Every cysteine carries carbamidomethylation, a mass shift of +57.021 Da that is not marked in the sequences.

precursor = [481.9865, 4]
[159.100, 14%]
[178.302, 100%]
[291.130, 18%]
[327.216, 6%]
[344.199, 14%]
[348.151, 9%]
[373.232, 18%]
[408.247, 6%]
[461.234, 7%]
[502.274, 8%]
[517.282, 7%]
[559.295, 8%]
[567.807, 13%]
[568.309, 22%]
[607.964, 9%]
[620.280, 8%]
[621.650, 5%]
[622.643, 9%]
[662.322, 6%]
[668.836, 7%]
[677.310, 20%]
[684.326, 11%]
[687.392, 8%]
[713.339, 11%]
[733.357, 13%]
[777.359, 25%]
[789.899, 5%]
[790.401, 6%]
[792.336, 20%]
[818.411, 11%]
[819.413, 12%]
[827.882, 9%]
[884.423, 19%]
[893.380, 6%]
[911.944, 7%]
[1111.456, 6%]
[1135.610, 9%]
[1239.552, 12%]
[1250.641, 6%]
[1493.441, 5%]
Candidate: SDAGLESDTAM[+15.9949]KKGETLR
Confidence: near certain, 99%
Other possibilities: -
PTMs: oxidation on M11 | Formula: C77H133N23O32S | Theoretical neutral mass: 1923.9208 Da | Protein's organism: Homo sapiens | Measured neutral mass: 1923.917 Da | Stretches of unproven order: D2-A3, A10-M11
Fragment matches: {"z1": 159.10, "z3": 373.23, "z4": 502.27, "z5": 559.30, "z6": 687.39, "z6²⁺": 344.20, "z7²⁺": 408.25, "z9²⁺": 517.28, "z10²⁺": 567.81, "z12²⁺": 668.84, "z13²⁺": 733.36, "z14²⁺": 789.90, "z15²⁺": 818.41, "z17³⁺": 607.96, "c3": 291.13, "c4": 348.15, "c5": 461.23, "c7": 677.31, "c8": 792.34, "c9": 893.38, "c11": 1111.46, "c12": 1239.55, "c12²⁺": 620.28, "c13²⁺": 684.33, "c15²⁺": 777.36, "c16²⁺": 827.88, "c17²⁺": 884.42, "z10+H": 1135.61, "z11+H": 1250.64, "z14²⁺+i": 790.40}

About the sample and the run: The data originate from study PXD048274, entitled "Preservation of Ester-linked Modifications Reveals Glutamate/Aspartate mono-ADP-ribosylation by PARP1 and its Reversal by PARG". Species: Homo sapiens. Conditions of this sample: strain: U2OS; material: cells; genotype: HPF1 knockout; treatment: hydrogen peroxide; dose: 2 mM; time: 10 min; extract: nuclear soluble fraction, mono-ADP-ribose peptide enrichment. Proteolytic enzyme: trypsin. The peptide ions were fragmented by ETD; the mass spectrometer was Orbitrap Fusion Lumos.